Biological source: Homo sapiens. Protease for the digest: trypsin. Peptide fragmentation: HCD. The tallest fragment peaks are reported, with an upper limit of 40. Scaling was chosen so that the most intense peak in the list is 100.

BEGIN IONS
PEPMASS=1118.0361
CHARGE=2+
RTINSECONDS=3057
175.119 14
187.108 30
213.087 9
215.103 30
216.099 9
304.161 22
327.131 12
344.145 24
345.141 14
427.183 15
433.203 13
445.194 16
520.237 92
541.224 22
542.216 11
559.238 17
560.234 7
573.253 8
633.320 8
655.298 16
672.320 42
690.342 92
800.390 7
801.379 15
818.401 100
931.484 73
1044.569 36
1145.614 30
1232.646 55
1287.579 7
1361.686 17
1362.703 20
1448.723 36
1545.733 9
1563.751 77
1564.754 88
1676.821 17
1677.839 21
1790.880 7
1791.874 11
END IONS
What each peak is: 818.40 y7, 520.24 y4, 690.34 y6, 1564.75 y14 iso1, 1563.75 y14, 931.48 y8, 1232.65 y11, 672.32 b6, 1448.72 y13, 1044.57 y9, 187.11 a2, 215.10 b2, 1145.61 y10, 344.15 b3, 541.22 b5-H2O, 304.16 y2, 1676.82 y15, 1361.69 y12, 559.24 b5, 655.30 b6-NH3, 445.19 b4, 427.18 b4-H2O, 801.38 y7-NH3, 175.12 y1, 345.14 internal-ETN, 433.20 y3, 327.13 internal-ETN-H2O, 1791.87 y16 iso1, 1545.73 b14, 216.10 internal-TN, 633.32 y5, 800.39 y7-H2O, 1790.88 y16
Leading candidate: DVETNIDSESTLIQGISEER, secure, 99%
PTMs: none
Precursor mass error: +1.2 ppm
Share of listed intensity explained: 93%
Bond coverage: 18 of 19
Source protein: Zinc finger protein 19 (ZNF19, P17023)
Species: Homo sapiens
Order not shown by the fragments: D1-V2